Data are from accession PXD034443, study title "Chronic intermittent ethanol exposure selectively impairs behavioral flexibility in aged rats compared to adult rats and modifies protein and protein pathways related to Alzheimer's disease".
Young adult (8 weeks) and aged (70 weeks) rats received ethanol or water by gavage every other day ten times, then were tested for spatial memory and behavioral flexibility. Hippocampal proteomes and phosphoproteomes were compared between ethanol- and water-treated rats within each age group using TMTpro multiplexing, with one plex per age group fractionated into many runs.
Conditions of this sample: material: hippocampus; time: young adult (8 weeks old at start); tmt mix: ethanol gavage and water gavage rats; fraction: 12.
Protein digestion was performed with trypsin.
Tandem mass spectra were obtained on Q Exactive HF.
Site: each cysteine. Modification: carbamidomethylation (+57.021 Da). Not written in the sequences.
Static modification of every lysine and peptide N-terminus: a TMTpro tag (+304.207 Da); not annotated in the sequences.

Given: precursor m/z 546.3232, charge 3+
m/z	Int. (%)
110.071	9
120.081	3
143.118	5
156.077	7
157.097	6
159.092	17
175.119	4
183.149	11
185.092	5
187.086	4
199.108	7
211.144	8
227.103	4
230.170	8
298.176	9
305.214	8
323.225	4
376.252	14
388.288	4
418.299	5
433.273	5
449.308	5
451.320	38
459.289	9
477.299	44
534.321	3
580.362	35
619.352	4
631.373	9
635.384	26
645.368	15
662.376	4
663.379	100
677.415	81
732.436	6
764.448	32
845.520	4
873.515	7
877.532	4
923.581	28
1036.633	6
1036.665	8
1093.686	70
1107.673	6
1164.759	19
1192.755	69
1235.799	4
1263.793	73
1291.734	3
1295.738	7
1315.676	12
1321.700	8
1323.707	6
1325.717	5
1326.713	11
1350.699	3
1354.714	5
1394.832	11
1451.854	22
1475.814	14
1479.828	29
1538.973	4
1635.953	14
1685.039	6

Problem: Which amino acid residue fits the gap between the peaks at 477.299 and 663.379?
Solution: The interval measures 186.080 and matches tryptophan (W), residue mass 186.079.

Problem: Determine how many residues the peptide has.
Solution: Length: 9 residues.

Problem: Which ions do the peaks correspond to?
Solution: 663.379 b3 | 677.415 y3 | 477.299 b2 | 451.320 y1 | 580.362 y2 | 764.448 y4 | 635.384 a3 | 159.092 immonium W | 645.368 b3-H2O | 376.252 b1 | 183.149 int. PL-CO | 459.289 b2-H2O | 298.176 int. PLS | 305.214 intact tag | 211.144 int. PL | 199.108 int. PE-CO | 873.515 b5 | 157.097 int. SP-CO | 449.308 a2 | 185.092 int. SP | 227.103 int. PE | 877.532 y5 | 845.520 a5

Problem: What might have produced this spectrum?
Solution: {"ATWPLSPEK": 0.99}